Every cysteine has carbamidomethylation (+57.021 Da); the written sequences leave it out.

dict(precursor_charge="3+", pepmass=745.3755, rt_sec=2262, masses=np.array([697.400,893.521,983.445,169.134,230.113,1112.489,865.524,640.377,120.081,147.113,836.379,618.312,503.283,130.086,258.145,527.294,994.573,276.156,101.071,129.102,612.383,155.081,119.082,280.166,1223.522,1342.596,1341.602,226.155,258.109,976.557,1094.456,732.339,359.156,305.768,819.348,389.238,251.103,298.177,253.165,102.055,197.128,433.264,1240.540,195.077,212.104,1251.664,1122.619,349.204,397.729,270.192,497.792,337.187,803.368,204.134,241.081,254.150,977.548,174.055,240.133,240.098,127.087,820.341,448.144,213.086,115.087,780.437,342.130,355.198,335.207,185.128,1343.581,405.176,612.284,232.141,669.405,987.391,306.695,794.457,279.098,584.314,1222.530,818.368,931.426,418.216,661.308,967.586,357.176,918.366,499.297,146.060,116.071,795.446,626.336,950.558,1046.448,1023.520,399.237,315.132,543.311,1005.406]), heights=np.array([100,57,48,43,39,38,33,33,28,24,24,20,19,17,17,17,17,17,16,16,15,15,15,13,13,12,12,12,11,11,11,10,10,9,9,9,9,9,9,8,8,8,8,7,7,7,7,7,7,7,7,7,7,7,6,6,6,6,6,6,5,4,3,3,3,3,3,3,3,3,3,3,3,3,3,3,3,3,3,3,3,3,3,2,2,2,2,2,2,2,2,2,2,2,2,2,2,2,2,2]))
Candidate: LREQLGPVTQEFW(diox)DNLEK (good, 90%)
Calculated monoisotopic mass: 2233.1015 Da | Precursor mass error: +1.4 ppm | Intensity explained: 82% | Backbone bonds with an ion: 16 of 17 | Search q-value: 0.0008 | Protein: Apolipoprotein A-I (APOA1, P02647) | Protein positions: 84-101 | Neutral mass: 2233.105 Da | Stretches of unproven order: L1-R2
Fragment annotation: 101.071 is immonium Q, 102.055 is immonium E, 120.081 is immonium F, 127.087 is b2-NH3²⁺, 129.102 is y1-H2O, 130.086 is y1-NH3, 147.113 is y1, 155.081 is GP internal, 169.134 is PV-CO internal, 197.128 is PV internal, 212.104 is TQ-H2O internal, 230.113 is TQ internal, 240.098 is EQ-H2O internal, 253.165 is b2-NH3, 254.150 is GPV internal, 258.109 is EQ internal, 258.145 is y2-H2O, 270.192 is b2, 276.156 is y2, 280.166 is PVT-H2O internal, 298.177 is PVT internal, 349.204 is b6²⁺, 355.198 is GPVT internal, 357.176 is NLE internal, 359.156 is TQE internal, 389.238 is y3, 397.729 is b7²⁺, 399.237 is b3, 405.176 is QEF internal, 448.144 is W(diox)DN internal, 497.792 is b9²⁺, 499.297 is a4, 503.283 is y4, 527.294 is b4, 612.383 is a5, 618.312 is y5, 626.336 is b11²⁺, 640.377 is b5, 669.405 is a6, 697.400 is b6, 794.457 is b7, 818.368 is y6-H2O, 819.348 is y6-NH3, 836.379 is y6, 865.524 is a8, 893.521 is b8, 976.557 is b9-H2O, 977.548 is b9-NH3, 983.445 is y7, 994.573 is b9, 1112.489 is y8, 1122.619 is b10, 1222.530 is y9-H2O, 1223.522 is y9-NH3, 1240.540 is y9, 1251.664 is b11, 1341.602 is y10, 1342.596 is y10 isotope

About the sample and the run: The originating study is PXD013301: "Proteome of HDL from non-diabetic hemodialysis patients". Sample species: Homo sapiens. The study characterises the protein composition of HDL particles isolated from plasma of non-diabetic hemodialysis patients and compares it with HDL from healthy potential kidney donors. Label-free quantification identifies HDL proteins that are more or less abundant in hemodialysis patients. Sample details: material: HDL from plasma; clinical group: hemodialysis, non-diabetic. Proteins were digested with trypsin. Source instrument: Q Exactive.